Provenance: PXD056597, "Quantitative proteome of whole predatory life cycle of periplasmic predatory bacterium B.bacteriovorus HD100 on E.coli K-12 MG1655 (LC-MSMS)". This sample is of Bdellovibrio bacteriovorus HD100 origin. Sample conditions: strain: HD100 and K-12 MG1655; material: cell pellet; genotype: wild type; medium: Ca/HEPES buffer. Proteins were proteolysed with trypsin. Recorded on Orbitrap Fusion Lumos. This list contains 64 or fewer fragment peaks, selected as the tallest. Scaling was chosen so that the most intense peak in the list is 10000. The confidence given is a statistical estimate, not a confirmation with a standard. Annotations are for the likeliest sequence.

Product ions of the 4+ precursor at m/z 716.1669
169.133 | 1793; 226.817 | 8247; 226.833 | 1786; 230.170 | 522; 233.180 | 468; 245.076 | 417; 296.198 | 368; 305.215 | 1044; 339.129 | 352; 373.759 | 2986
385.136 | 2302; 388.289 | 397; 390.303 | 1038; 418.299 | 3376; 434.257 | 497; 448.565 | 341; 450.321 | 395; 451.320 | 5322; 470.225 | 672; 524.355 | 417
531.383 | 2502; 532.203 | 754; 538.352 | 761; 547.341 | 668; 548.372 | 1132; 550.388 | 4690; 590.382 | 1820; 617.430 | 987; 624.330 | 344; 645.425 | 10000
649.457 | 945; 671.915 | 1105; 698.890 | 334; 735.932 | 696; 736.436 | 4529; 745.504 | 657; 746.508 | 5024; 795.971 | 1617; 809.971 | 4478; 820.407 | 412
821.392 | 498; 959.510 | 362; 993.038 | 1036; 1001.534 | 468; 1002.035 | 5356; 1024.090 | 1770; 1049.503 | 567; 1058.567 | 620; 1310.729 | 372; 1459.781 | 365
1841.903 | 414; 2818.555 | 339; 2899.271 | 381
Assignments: 1002.035 = b12(2+), 451.320 = y1, 746.508 = y4, 550.388 = y2, 736.436 = b7(2+), 809.971 = b8(2+), 373.759 = y4(2+), 385.136 = internal-PGDD, 590.382 = b5(2+), 671.915 = b6(2+), 305.215 = whole tag, 993.038 = b12-18(2+), 649.457 = y3, 547.341 = b2, 1058.567 = b13(2+), 434.257 = b1, 296.198 = internal-PVV
Candidates, best first: {"(tmtpro)-ELLSK(tmtpro)YEFPGDDIPVVK(tmtpro)": 0.99}
Modifications: a TMTpro tag on the N-terminus, a TMTpro tag on K5 and a TMTpro tag on K17
Calculated monoisotopic mass: 2860.6408 Da
Error: -0.8 ppm
Intensity explained: 48%
Cleavages seen: 11 of 16
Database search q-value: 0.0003
From protein: Elongation factor Tu (tuf, Q6MJ00)
Taxon: Bdellovibrio bacteriovorus